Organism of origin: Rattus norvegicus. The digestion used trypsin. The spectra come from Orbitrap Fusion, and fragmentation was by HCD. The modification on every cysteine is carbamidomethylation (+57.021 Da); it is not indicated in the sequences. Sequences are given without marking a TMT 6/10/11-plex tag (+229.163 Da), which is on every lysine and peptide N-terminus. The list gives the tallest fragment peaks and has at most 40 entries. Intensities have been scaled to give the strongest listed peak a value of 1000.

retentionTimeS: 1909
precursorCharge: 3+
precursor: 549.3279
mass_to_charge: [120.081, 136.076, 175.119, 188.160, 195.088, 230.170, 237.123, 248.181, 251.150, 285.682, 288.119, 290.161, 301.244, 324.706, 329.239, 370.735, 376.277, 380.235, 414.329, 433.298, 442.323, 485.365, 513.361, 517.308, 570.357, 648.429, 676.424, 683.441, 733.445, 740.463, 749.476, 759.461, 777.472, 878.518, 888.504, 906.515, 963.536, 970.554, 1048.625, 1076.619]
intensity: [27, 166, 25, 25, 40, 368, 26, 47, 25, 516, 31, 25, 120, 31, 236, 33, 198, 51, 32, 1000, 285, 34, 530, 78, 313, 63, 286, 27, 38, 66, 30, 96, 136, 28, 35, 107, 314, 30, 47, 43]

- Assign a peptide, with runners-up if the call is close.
  VLAYTEGLHGK 99%

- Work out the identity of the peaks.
  376.277 → y1
433.298 → y2
570.357 → y3
285.682 → y3^2+
683.441 → y4
740.463 → y5
370.735 → y5^2+
970.554 → y7
329.239 → b1
442.323 → b2
513.361 → b3
676.424 → b4
777.472 → b5
906.515 → b6
963.536 → b7
1076.619 → b8
759.461 → b5-H2O
888.504 → b6-H2O
301.244 → a1
414.329 → a2
485.365 → a3
648.429 → a4
749.476 → a5
878.518 → a6
1048.625 → a8
195.088 → int. HG
251.150 → int. LH
288.119 → int. TEG
136.076 → immonium Y
230.170 → cleaved tag

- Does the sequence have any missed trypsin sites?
  Missed sites: 0.

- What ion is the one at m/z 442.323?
  The peak at m/z 442.323 is the ion b2, which here means the first 2 residues (VL), charge 1+.

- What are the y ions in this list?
  y1, y2, y3, y4, y5 and y7.